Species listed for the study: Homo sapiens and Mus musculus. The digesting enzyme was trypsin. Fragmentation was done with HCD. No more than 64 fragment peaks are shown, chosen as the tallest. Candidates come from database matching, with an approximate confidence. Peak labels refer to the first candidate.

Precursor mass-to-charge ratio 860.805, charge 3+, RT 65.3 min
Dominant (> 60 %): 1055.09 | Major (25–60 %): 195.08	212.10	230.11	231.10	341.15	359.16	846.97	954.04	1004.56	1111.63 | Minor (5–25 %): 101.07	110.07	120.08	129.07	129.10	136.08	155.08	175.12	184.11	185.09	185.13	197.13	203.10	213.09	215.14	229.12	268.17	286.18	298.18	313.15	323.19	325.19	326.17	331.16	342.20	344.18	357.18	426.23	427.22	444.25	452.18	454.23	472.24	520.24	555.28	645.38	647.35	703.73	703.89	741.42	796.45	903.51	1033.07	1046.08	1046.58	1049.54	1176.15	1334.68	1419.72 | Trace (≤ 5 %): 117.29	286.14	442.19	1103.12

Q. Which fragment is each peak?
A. 175.12 y1 +R, 645.38 y5, 323.19 y5 2+, 647.35 y11 2+, 703.89 y12 2+ +L, 796.45 y13 2+ +K(+57.02), 846.97 y14 2+ +T, 903.51 y15 2+ +I, 954.04 y16 2+ +T, 1004.56 y17 2+ +T, 1055.09 y18 2+ +T, 1111.63 y19 2+ +I, 1176.15 y20 2+ +E, 129.07 b2 +GA, 230.11 b3 +T, 359.16 b4 +E, 472.24 b5 +I, 1046.08 y18-H2O 2+, 1046.58 y18-NH3 2+, 1103.12 y19-NH3 2+, 212.10 b3-H2O, 341.15 b4-H2O, 454.23 b5-H2O, 555.28 b6-H2O, 101.07 a2, 331.16 a4, 444.25 a5, 185.09 TT-H2O internal, 197.13 IT-H2O internal, 203.10 TT internal, 213.09 TE-H2O internal, 215.14 IT internal, 231.10 TE internal, 326.17 TEI-H2O internal, 344.18 TEI internal, 120.08 F immonium

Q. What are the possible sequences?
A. GATEITTTITK(+57.02)LSFVTVDSNLRR (prob. 0.90)

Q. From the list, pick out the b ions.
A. b2, b3, b4 and b5.

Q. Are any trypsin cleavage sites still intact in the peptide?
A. Yes: after R22 (1 in all).

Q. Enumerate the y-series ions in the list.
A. y1, y5, y11, y12, y13, y14, y15, y16, y17, y18, y19 and y20.